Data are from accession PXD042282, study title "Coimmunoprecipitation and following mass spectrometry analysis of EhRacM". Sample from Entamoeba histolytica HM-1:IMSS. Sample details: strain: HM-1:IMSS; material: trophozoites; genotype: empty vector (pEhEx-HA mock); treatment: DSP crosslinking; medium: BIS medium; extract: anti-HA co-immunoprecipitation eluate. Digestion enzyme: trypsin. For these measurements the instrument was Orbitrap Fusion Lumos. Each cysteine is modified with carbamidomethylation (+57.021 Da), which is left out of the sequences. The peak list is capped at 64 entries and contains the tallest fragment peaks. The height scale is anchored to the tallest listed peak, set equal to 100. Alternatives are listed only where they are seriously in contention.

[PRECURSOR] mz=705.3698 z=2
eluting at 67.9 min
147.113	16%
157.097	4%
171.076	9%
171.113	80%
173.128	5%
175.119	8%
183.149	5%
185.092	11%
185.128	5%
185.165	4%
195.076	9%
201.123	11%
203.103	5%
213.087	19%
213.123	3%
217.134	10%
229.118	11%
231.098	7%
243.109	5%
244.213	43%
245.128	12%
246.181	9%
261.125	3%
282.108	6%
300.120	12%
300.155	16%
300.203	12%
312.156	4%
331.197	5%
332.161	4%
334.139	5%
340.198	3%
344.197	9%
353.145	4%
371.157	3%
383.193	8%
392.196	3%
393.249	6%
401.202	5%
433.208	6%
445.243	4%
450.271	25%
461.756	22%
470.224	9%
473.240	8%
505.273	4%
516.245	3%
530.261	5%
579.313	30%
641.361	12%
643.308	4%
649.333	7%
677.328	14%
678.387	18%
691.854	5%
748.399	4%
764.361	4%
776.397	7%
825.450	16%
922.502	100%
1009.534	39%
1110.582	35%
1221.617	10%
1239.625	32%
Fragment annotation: {"y1": 147.11, "int(SP-CO)": 157.10, "b2": 171.11, "int(SP)": 185.09, "int(VE-CO)": 201.12, "int(ET-CO)": 203.10, "int(ET-H2O)": 213.09, "int(PF-CO)": 217.13, "int(VE)": 229.12, "int(ET)": 231.10, "int(PF)": 245.13, "y2": 246.18, "b3": 300.16, "int(SPF)": 332.16, "int(EGF)": 334.14, "int(PFV)": 344.20, "b4-H2O": 383.19, "y3": 393.25, "b4": 401.20, "int(TSPF)": 433.21, "y4": 450.27, "y8++": 461.76, "b5-H2O": 470.22, "int(PFVE)": 473.24, "y9++": 505.27, "int(PFVEG)": 530.26, "y5": 579.31, "int(PFVEGF)": 677.33, "y6": 678.39, "y7": 825.45, "y8": 922.50, "y9": 1009.53, "y10": 1110.58, "y11-H2O": 1221.62, "y11": 1239.63}
Match: AVETSPFVEGFVK, 0.99
Modifications: none | Precursor mass error: +0.9 ppm | Matched intensity: 75% | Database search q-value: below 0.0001 | Order not fixed by the main ion series: A1-V2